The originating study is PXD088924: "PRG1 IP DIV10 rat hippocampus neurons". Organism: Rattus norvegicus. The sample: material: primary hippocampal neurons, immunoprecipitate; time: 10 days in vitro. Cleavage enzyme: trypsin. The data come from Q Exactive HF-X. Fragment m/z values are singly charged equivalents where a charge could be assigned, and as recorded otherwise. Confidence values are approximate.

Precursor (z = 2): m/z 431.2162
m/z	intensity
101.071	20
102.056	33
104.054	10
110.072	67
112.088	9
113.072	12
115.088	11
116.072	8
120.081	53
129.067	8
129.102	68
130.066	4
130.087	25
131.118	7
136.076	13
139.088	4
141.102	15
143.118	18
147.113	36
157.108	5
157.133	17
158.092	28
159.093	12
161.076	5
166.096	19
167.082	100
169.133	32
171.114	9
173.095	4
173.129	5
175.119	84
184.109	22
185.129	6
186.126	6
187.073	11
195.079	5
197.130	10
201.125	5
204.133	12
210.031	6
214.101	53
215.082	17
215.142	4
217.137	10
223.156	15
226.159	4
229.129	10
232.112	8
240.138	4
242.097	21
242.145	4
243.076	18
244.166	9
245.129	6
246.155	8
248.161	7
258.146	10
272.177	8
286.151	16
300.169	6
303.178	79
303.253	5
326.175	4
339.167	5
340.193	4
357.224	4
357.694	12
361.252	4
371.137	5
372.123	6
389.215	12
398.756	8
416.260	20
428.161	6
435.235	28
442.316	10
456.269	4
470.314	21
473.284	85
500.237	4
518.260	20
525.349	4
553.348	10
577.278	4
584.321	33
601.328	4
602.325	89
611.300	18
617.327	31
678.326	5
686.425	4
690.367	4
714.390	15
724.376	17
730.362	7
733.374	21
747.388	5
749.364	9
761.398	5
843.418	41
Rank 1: QMEGLGAR [0.99]
Elemental formula: C34H60N12O12S; Calculated monoisotopic mass: 860.4174 Da; Share of listed intensity explained: 36%; Cleavages seen: 7 of 7; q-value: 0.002; Protein match: Cytoskeleton-associated protein 4 (Ckap4, D3ZH41); Protein positions: 385-392; Precursor neutral mass: 860.418 Da; Order taken from the database: none
Ion assignments: 602.325 y6 | 473.284 y5 | 175.119 y1 | 303.178 y3 | 584.321 y6-H2O | 102.056 imm E | 158.092 y1-NH3 | 733.374 y7 | 242.097 b2-H2O | 416.260 y4 | 101.071 a1 | 243.076 b2-NH3 | 286.151 y3-NH3 | 229.129 y2-NH3 | 104.054 imm M | 112.088 imm R-NH3 | 232.112 a2 | 246.155 y2 | 428.161 b4-H2O | 372.123 b3-NH3 | 371.137 b3-H2O | 157.108 y1-H2O